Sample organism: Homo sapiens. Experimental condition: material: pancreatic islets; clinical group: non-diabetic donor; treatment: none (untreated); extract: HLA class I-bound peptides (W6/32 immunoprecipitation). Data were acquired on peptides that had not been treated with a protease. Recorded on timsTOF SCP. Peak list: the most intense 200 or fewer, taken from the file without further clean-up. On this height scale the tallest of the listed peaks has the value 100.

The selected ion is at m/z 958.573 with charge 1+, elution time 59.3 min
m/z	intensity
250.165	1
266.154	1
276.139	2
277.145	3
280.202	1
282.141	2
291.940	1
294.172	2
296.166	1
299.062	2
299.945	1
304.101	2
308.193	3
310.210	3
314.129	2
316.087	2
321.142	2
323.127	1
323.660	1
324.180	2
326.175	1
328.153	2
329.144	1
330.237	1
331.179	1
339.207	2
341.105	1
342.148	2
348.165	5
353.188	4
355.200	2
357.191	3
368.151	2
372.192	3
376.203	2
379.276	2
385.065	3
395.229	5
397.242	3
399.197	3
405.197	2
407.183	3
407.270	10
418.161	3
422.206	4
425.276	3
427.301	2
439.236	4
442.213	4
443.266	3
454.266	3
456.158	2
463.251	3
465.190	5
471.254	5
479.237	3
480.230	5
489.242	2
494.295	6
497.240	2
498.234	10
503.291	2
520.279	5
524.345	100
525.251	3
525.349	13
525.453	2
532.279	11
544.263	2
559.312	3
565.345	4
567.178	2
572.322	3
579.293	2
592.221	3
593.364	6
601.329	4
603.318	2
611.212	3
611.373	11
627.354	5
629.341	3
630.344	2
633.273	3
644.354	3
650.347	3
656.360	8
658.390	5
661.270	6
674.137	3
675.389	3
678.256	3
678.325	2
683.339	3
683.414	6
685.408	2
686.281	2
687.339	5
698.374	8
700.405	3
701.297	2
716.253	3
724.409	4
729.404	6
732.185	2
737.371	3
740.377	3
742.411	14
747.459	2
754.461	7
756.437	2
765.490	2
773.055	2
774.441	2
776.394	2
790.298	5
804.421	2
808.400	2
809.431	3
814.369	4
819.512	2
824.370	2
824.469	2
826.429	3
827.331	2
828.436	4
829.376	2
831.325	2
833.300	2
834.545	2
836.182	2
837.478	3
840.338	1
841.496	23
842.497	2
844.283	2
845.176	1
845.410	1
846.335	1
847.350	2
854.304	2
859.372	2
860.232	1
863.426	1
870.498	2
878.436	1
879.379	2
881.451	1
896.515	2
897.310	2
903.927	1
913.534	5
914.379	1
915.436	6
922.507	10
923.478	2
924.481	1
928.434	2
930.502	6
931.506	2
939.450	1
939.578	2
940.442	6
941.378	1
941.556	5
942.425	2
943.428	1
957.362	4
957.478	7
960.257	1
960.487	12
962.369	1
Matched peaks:
330.237  y3
427.301  y4
524.345  y5
611.373  y6
277.145  b2
532.279  b5
629.341  b6
742.411  b7
841.496  b8
593.364  y6-H2O
724.409  b7-H2O
601.329  a6
941.556  parent-NH3
282.141  int. SPP
308.193  int. PPL
310.210  int. PLV
353.188  int. ASPP
395.229  int. SPPL
407.270  int. PPLV
525.349  y5 isotope
630.344  b6 isotope
842.497  b8 isotope
Assignment: YLASPPLVV
Posterior probability: 99%
Modified residues: none
Chemical formula: C47H75N9O12
Theoretical neutral mass: 957.5535 Da
Share of listed intensity explained: 35%
Bonds covered: 7 of 8
Protein match: Iron-responsive element-binding protein 2 (IREB2, P48200)
Residues: 625-633
Protein's organism: Homo sapiens
Observed mass: 957.566 Da